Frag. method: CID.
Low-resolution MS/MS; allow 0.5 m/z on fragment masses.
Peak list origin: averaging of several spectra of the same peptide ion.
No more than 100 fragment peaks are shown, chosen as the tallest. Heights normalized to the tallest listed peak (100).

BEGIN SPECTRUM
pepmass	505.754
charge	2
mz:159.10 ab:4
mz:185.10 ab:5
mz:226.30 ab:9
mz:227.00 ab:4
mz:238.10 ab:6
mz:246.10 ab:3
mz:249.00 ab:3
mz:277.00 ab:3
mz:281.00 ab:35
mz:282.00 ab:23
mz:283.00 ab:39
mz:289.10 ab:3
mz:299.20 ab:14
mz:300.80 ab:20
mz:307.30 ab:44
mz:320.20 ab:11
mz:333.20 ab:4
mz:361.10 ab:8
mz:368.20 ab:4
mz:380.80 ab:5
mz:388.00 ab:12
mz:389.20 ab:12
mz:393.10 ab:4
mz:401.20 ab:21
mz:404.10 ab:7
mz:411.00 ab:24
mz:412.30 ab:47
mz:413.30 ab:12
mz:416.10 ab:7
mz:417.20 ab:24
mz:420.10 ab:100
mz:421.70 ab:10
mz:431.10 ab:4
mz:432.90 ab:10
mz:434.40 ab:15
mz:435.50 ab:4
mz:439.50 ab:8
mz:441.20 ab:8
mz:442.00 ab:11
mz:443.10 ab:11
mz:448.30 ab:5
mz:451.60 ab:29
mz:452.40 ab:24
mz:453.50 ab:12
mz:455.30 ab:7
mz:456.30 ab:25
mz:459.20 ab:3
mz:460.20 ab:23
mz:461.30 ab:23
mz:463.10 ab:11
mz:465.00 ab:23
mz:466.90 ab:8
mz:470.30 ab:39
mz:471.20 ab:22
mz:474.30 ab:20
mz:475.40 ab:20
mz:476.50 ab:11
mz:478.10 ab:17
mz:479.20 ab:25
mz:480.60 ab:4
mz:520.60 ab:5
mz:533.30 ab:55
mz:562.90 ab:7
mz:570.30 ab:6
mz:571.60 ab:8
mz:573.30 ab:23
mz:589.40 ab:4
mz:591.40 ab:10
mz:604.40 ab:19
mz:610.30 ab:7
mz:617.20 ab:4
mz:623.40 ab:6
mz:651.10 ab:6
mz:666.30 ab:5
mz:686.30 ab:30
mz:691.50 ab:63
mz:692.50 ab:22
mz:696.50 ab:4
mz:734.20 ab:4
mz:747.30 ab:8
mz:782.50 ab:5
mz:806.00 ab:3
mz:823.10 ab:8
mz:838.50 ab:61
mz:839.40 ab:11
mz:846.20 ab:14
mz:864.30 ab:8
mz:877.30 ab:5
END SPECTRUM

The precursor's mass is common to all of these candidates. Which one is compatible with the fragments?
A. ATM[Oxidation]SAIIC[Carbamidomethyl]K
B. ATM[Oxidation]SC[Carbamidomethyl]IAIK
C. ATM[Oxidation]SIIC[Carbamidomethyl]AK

The answer is ATM[Oxidation]SAIIC[Carbamidomethyl]K, option A.

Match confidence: 99%
Peak annotations: y2 +C[Carbamidomethyl]K 307.30, y4 +II 533.30, y5 +A 604.40, y6 +S 691.50, y7 +M[Oxidation] 838.50, y8^2 +T 470.30, b3 +ATM[Oxidation] 320.20, b5 +SA 478.10, b6 +I 591.40, b8 +IC[Carbamidomethyl] 864.30, b5-18 460.20, b6-18 573.30, y3 or y7^2 420.10, y6 isotope 692.50, y7 isotope 839.40